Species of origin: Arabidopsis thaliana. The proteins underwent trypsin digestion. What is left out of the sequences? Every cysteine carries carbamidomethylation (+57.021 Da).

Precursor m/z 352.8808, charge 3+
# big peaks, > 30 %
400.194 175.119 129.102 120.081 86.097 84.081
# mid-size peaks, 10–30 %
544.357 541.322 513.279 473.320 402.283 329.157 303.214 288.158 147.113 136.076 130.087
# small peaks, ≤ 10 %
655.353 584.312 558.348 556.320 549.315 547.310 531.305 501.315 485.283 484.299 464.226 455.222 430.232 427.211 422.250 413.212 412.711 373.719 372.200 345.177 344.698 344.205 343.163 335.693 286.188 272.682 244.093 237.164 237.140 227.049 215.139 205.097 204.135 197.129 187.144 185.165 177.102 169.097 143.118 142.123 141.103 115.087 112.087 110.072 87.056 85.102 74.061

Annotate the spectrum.
175.119 -> y1; 303.214 -> y2; 402.283 -> y3; 473.320 -> y4; 237.164 -> y4++; 544.357 -> y5; 272.682 -> y5++; 329.157 -> b3; 400.194 -> b4; 513.279 -> b5; 584.312 -> b6; 655.353 -> b7; 286.188 -> y2-NH3; 372.200 -> a4; 485.283 -> a5; 556.320 -> a6; 244.093 -> internal GDA; 84.081 -> immonium K-NH3; 86.097 -> immonium L/I; 112.087 -> immonium R-NH3

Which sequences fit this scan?
RGDALAAVKR (confidence 99%)

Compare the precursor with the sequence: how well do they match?
+0.6 ppm, based on a calculated m/z of 352.8806.

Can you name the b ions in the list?
b3, b4, b5, b6 and b7.

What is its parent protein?
THO complex subunit 4B (ALY2, Q8L719), residues 158 to 167 (other genes whose proteins hold it: 2).